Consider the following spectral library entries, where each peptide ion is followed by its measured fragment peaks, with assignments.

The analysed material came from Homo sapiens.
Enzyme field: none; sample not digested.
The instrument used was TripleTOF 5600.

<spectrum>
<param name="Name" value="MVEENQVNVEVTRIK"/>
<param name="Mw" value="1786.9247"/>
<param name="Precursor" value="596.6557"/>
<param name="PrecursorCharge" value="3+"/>
<masses>104.057 158.098 203.120 226.079 231.114 355.132 616.405 616.426 616.439 702.327 745.442 745.457 745.473 779.429 779.950 830.380 844.520 844.534 941.571 958.538 958.568 958.591 958.637 959.427 1057.625 1057.649 1057.669 1057.686 1191.618 1191.648 1299.728 1299.763 1428.764 1428.830 1428.873 1539.817 1539.858 1656.883 1656.907 1656.946</masses>
<heights>0.09 0.16 1.00 0.10 0.29 0.09 0.12 0.21 0.09 0.10 0.21 0.27 0.34 0.84 0.16 0.11 0.12 0.20 0.12 0.11 0.65 0.51 0.10 0.13 0.17 0.16 0.09 0.17 0.14 0.11 0.25 0.15 0.32 0.12 0.09 0.21 0.32 0.21 0.32 0.35</heights>
<annotation>"a1" "" "a2" "" "b2" "" "y5" "" "" "" "" "y6" "" "y13++" "" "b7" "y7" "" "" "" "y8" "" "" "" "y9" "" "" "" "" "" "y11" "" "y12" "" "" "y13-H2O" "" "y14" "" ""</annotation>
</spectrum>
Posterior probability: 99%

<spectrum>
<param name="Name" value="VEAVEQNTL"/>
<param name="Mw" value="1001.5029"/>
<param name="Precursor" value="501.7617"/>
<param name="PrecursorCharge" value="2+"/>
<masses>171.102 201.113 229.119 233.150 300.157 326.143 329.185 337.119 347.193 371.230 399.219 411.178 429.200 431.195 436.217 455.192 471.304 473.207 528.274 539.256 554.267 557.240 586.279 604.305 643.311 656.332 685.364 753.323 756.400 770.377 787.296 853.401 854.346 855.433 870.478 871.424 984.497 991.505 1001.589 1137.535</masses>
<heights>0.08 0.27 0.38 0.15 0.39 0.06 0.14 0.08 0.07 0.11 0.12 0.07 0.07 0.07 0.09 0.13 0.09 0.09 0.17 0.10 0.07 0.08 0.18 0.08 0.22 0.14 0.12 0.09 0.45 0.13 0.14 0.18 0.07 0.10 0.07 0.13 0.30 0.07 1.00 0.07</heights>
<annotation>"" "" "b2" "y2" "b3" "" "y3-H2O" "" "y3" "a4" "b4" "" "int EAVE" "" "" "" "" "int EQNT" "b5" "" "" "" "y5-H2O" "y5" "" "b6" "y6-H2O" "b7-NH3" "y7-H2O" "b7" "" "b8-H2O" "" "" "" "b8" "" "" "" ""</annotation>
</spectrum>
Posterior probability: 99%

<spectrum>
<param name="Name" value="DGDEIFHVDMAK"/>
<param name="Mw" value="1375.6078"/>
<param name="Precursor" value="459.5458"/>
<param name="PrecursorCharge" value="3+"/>
<masses>145.062 173.051 215.138 219.133 285.135 424.201 441.296 499.235 536.274 536.287 563.288 563.297 602.777 602.800 700.337 700.349 700.359 700.375 847.411 847.425 847.436 847.447 917.486 917.628 960.490 960.501 960.534 1089.535 1089.552 1089.589 1204.566 1204.640 1261.571 1261.590 1261.606 1261.637 1358.618 1375.638 1375.670 1376.666</masses>
<heights>0.13 0.22 0.20 0.14 0.25 0.32 0.13 0.13 0.13 0.23 0.23 0.16 0.26 0.36 0.23 0.46 0.31 0.19 0.16 0.69 0.16 0.18 0.21 0.39 0.17 0.35 0.14 0.22 0.40 0.24 0.31 0.15 0.16 0.13 0.16 0.21 0.22 1.00 0.19 0.80</heights>
<annotation>"a2" "b2" "" "" "" "y7++" "" "int FHVD" "y9-H2O++" "" "y5" "" "y10++" "" "" "y6" "" "" "y7" "" "" "" "" "" "" "y8" "" "y9" "" "" "y10" "" "" "y11" "" "" "" "" "" ""</annotation>
</spectrum>
Posterior probability: 99%

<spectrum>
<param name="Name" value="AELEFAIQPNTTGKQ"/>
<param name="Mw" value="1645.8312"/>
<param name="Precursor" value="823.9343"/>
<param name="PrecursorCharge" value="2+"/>
<masses>120.082 201.087 227.102 231.097 259.090 314.172 332.177 366.138 390.187 397.287 409.296 415.205 433.250 443.217 461.239 485.246 503.299 590.295 599.353 625.293 641.348 661.331 691.312 727.388 737.381 745.393 774.413 803.527 855.432 873.444 942.607 985.540 1043.644 1057.598 1144.722 1203.703 1204.678 1272.754 1333.697 1645.851</masses>
<heights>0.14 0.24 0.35 0.13 0.16 0.14 0.14 0.15 0.15 0.35 0.15 0.15 0.25 0.33 0.16 0.16 0.16 0.13 0.21 0.16 0.16 0.19 0.39 0.17 0.14 1.00 0.18 0.14 0.47 0.24 0.21 0.28 0.19 0.34 0.19 0.16 0.39 0.13 0.13 0.42</heights>
<annotation>"imm. F" "b2" "" "" "" "b3" "" "" "" "" "" "" "y4" "b4" "int LEFA" "y9-NH3++" "" "b5" "" "" "" "b6" "" "y7-H2O" "" "y7" "b7" "" "y8-H2O" "y8" "" "" "" "y10" "" "" "y11" "" "y12" ""</annotation>
</spectrum>
Posterior probability: 99%